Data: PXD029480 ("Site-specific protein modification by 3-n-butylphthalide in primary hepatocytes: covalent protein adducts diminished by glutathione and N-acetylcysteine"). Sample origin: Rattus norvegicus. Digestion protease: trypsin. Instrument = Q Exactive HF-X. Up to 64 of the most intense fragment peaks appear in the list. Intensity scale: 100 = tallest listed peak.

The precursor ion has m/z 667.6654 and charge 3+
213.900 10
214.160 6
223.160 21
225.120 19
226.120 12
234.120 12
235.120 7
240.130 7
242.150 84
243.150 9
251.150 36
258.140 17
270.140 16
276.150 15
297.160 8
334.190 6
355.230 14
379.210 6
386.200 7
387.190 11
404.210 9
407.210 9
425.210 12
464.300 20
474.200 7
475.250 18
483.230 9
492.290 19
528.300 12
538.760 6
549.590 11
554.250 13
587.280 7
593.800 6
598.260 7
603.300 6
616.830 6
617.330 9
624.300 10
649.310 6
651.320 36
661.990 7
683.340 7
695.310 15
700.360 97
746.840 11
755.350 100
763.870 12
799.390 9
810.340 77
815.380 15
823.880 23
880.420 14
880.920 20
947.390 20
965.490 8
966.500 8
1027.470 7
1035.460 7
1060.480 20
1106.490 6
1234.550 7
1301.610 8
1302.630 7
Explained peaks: 755.350 -> y13++, 700.360 -> y6, 242.150 -> b2, 251.150 -> int LH, 651.320 -> b11++, 823.880 -> y14++, 464.300 -> a4, 880.920 -> y15++ 13C, 225.120 -> b2-NH3, 492.290 -> b4, 475.250 -> y4, 258.140 -> y2-H2O, 815.380 -> y7, 695.310 -> int PDRNPD, 276.150 -> y2, 355.230 -> b3, 880.420 -> y15++, 226.120 -> int PQ, 763.870 -> b13++, 425.210 -> int PQAQ, 387.190 -> y3-NH3, 746.840 -> y13-NH3++, 549.590 -> y14+++, 404.210 -> y3, 799.390 -> b14++, 483.230 -> int PDRN, 1301.610 -> b11, 386.200 -> y3-H2O, 235.120 -> int HP, 1027.470 -> y9, 661.990 -> parent-NH3+++, 683.340 -> y6-NH3, 587.280 -> y15+++, 379.210 -> int QLH, 649.310 -> y11++, 593.800 -> b10++, 603.300 -> y5
Sequences that fit:
  LQLHPDRNPDDPQAQEK [0.99]
Calculated monoisotopic mass: 1999.9712 Da; Precursor error: +1.6 ppm; Intensity explained: 69%; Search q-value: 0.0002; Protein match: DnaJ homolog subfamily B member 11 (Dnajb11, Q6TUG0); Species: Rattus norvegicus; Measured neutral mass: 1999.974 Da; Termini: one end was not made by the enzyme; Stretches of unproven order: L1-Q2, P5-D6, R7-N8, P9-D10, E16-K17